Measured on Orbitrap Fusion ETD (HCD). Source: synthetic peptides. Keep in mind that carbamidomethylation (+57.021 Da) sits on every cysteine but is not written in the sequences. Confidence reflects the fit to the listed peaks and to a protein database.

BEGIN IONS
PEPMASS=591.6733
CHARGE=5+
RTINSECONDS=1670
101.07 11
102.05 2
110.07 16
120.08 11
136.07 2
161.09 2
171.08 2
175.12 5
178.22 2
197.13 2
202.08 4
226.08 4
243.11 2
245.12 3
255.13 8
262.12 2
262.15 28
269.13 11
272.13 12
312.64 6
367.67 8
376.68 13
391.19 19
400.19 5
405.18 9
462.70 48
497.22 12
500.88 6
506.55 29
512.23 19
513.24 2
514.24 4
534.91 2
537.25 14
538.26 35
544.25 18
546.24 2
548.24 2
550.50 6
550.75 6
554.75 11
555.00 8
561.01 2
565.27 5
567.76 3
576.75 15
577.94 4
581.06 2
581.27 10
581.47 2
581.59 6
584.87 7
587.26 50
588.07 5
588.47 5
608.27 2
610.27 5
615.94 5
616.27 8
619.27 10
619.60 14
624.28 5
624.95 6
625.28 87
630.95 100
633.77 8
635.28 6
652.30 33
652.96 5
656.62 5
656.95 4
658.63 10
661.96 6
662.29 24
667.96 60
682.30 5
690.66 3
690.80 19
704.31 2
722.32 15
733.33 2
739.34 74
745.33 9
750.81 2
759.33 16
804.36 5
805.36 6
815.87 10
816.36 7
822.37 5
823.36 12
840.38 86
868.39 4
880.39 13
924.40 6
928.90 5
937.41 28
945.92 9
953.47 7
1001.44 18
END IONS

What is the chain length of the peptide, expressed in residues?
25 residues long.

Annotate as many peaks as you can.
m/z 625.28: b_16^3
m/z 840.38: y_7
m/z 739.34: y_6
m/z 667.96: b_17^3
m/z 587.26: b_15^3
m/z 462.70: b_8^2
m/z 538.26: y_4
m/z 652.30: y_5
m/z 506.55: b_13^3
m/z 937.41: b_16^2
m/z 262.15: y_2
m/z 512.23: b_9^2
m/z 391.19: y_3
m/z 690.80: b_12^2
m/z 544.25: b_14^3
m/z 1001.44: b_17^2
m/z 110.07: imm H
m/z 759.33: b_13^2
m/z 576.75: b_10^2
m/z 722.32: y_6-NH3
m/z 537.25: b_4
m/z 376.68: b_6^2
m/z 880.39: b_15^2
m/z 823.36: y_7-NH3
m/z 272.13: b_2
m/z 101.07: imm Q
m/z 269.13: b_4^2
m/z 120.08: imm F
m/z 815.87: b_14^2
m/z 405.18: b_7^2
m/z 367.67: b_6-H2O^2
m/z 633.77: b_11^2
m/z 953.47: y_8
m/z 816.36: b_14^2 13C
m/z 312.64: b_5^2
m/z 635.28: y_5-NH3
m/z 924.40: b_8
m/z 175.12: y_1
m/z 928.90: b_16-NH3^2
m/z 624.28: b_5
m/z 400.19: b_3
m/z 822.37: y_7-H2O
m/z 588.07: precursor-H2O^5
m/z 202.08: int. SN
m/z 245.12: y_2-NH3
m/z 243.11: int. NQ
m/z 750.81: b_13-NH3^2
m/z 102.05: imm E
m/z 262.12: int. NF

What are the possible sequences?
RDQHSQGDVENNHIENQLTSNFESR
Confidence in the match: almost certain, 99%
Runners-up: none in contention

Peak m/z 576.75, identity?
You are looking at b_10^2 at m/z 576.75, which corresponds to the first 10 residues (RDQHSQGDVE), charge 2+.